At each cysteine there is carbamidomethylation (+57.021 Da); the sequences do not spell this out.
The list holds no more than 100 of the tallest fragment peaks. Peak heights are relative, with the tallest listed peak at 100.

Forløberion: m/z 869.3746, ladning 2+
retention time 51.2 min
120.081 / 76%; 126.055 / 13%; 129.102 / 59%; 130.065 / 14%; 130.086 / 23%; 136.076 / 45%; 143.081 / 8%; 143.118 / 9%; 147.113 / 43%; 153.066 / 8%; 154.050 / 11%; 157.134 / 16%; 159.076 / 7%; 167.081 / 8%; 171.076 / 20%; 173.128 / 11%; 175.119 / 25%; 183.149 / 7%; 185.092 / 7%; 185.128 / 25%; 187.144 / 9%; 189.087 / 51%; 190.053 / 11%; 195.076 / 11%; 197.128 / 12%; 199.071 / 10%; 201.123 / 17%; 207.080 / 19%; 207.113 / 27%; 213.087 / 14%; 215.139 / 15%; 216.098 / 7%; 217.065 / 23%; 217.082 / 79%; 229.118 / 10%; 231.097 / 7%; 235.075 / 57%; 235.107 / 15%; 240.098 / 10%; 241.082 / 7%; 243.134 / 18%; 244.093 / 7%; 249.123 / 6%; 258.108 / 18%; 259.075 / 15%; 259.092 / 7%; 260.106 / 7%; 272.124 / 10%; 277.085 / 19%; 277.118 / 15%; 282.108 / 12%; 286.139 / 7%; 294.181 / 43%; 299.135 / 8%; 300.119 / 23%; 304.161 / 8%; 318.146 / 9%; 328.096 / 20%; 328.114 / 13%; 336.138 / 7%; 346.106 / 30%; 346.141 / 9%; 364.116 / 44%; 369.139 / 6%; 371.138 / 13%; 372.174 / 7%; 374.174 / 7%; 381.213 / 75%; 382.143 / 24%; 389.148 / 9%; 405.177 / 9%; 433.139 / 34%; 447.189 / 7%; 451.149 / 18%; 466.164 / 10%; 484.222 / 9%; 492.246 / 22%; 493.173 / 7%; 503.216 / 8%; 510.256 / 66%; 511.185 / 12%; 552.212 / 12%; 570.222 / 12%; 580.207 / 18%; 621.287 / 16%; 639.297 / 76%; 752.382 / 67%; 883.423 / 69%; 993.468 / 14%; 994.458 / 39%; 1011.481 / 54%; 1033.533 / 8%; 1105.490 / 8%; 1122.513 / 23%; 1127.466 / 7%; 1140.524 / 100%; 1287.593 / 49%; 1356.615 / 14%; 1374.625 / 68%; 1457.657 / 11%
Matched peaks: y1 +K at 147.113, y2 +F at 294.181, y3 +S at 381.213, y4 +E at 510.256, y5 +E at 639.297, y6 +L at 752.382, y7 +M at 883.423, y8 +Q at 1011.481, y9 +E at 1140.524, y10 +F at 1287.593, y11 +S at 1374.625, b2 +SE at 217.082, b3 +M[Oxidation] at 364.116, b4 +S at 451.149, y1-H2O at 129.102, y1-NH3 at 130.086, y4-H2O at 492.246, y5-H2O at 621.287, y8-H2O at 993.468, y8-NH3 at 994.458, y9-H2O at 1122.513, y11-H2O at 1356.615, y12-CH4SO at 1457.657, b2-H2O at 199.071, b3-CH4SO at 300.119, b3-H2O at 346.106, b4-H2O at 433.139, b5-H2O at 580.207, a2 at 189.087, M[Oxidation]S-CO internal at 207.080, SF-CO internal at 207.113, LE-CO internal at 215.139, M[Oxidation]S-H2O internal at 217.065, EE-CO internal at 231.097, M[Oxidation]S internal at 235.075, SF internal at 235.107, EQ-H2O internal at 240.098, EE-H2O internal at 241.082, LE internal at 243.134, FE-CO internal at 249.123, EQ internal at 258.108, EM[Oxidation]-H2O internal at 259.075, EE internal at 259.092, QM internal at 260.106, EM[Oxidation] internal at 277.085, FE internal at 277.118, EQM-H2O internal at 371.138, LEE internal at 372.174, MLE internal at 374.174, M[Oxidation]SF internal at 382.143, EQM internal at 389.148, FEQ internal at 405.177, MLEE internal at 503.216, EM[Oxidation]SF internal at 511.185, Imm-F at 120.081
Best candidate: SEM[Oxidation]SFEQMLEESFK
Estimated confidence: 0.99
PTMs: oxidation on M3
Chemical formula: C74H112N16O28S2
Calculated monoisotopic mass: 1736.7273 Da
Mass error: +4.2 ppm
Explained intensity: 76%
Source protein: 30S ribosomal protein S1 (rps1, C7GDH9)
Location: 2-15
Neutral mass: 1736.735 Da
Stretches of unproven order: S1-E2

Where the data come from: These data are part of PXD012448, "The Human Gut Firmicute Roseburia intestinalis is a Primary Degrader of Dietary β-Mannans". Source species: Roseburia intestinalis L1-82. Conditions of this sample: strain: L1-82; genome: PRJNA30005; medium: YCFA with 0.5% glucose; time: mid-exponential phase. Peptides were generated by digestion with trypsin. Fragmentation by HCD; spectra measured on Q Exactive.